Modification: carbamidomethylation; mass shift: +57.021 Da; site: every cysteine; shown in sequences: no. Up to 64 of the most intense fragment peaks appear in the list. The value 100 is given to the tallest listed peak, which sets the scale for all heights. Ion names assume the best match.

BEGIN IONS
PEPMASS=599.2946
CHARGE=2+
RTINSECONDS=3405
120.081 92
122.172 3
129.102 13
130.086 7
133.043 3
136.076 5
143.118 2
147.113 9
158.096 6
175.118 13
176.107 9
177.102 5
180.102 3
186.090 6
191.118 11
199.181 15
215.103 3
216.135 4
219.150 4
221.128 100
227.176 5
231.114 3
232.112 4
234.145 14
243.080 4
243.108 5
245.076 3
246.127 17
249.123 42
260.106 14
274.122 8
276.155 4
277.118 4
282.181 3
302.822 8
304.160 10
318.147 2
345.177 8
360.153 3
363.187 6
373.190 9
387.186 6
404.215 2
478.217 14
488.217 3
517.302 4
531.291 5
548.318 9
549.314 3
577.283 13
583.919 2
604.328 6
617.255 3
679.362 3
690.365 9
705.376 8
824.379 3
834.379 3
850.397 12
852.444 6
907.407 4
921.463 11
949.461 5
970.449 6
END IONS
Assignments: y1 at 147.11; y2 at 234.15; y3 at 363.19; y4 at 478.22; y5 at 577.28; y6 at 690.37; y7 at 850.40; y8 at 949.46; b2 at 249.12; y1-H2O at 129.10; y1-NH3 at 130.09; y2-H2O at 216.14; y3-H2O at 345.18; b2-H2O at 231.11; a2 at 221.13; internal VD at 215.10; internal VC-CO at 232.11; internal DE at 245.08; internal CI-CO at 246.13; internal VC at 260.11; internal CI at 274.12; internal VCI at 373.19; internal CIVD at 488.22; immonium F at 120.08; immonium C(cam) at 133.04
Best candidate: TFVCIVDESK
Estimated confidence: near certain
PTMs: only the fixed ones
Error: -0.1 ppm
Matched intensity: 66%
Protein match: Ribose-5-phosphate isomerase A (rpiA, B4F0Q0)
Protein's organism: Proteus mirabilis
Neutral mass: 1196.575 Da
Order taken from the database: T1-F2
Probably mixed in: FAQFTSLQEK (2+), giving y2 at 276.16; y3 at 404.22; y4 at 517.30; y5 at 604.33; y6 at 705.38; y7 at 852.44

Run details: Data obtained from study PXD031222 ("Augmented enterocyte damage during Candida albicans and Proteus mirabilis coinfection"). Species listed for the study: Candida albicans and Proteus mirabilis HI4320. The sample: strain: HI4320; medium: KBM cell culture medium; treatment: none (unconditioned medium); time: 5 h. Cleaved with trypsin. The instrument was Q Exactive HF.